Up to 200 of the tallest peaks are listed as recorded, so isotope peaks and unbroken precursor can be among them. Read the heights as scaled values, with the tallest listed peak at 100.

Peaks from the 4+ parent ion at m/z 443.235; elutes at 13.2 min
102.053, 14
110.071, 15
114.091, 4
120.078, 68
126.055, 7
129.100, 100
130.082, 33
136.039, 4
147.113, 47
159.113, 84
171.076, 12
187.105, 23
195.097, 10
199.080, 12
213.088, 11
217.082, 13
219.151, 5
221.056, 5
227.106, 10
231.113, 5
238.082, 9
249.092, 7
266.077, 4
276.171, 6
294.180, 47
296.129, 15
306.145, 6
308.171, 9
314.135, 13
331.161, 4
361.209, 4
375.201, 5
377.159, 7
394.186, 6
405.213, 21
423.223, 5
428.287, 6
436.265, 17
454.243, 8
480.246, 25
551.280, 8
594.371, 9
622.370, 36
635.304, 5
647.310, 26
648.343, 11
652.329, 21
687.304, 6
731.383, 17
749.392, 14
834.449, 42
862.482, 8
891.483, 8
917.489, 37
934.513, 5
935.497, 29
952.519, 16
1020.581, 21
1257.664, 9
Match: SVKLGHPDTLNQGEFK
Certainty: 99%
Alternative assignments: none in contention
Modifications: none | Elemental formula: C78H124N22O25 | Theoretical neutral mass: 1768.9108 Da | Intensity explained: 54% | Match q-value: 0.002 | Neutral mass: 1768.911 Da | Cleavage: one end was not made by the enzyme
Matched peaks: 110.071 imm H, 120.078 imm F, 147.113 y1, 159.113 a2, 187.105 b2, 213.088 internal PD, 217.082 internal DT, 276.171 y2-H2O, 294.180 y2, 308.171 internal LGH, 314.135 internal PDT, 405.213 y3-H2O, 423.223 y3, 428.287 b4, 436.265 internal KLGH, 480.246 y4, 594.371 a6, 622.370 b6, 834.449 b8, 917.489 b9-H2O, 935.497 b9

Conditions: The proteins were cleaved with trypsin.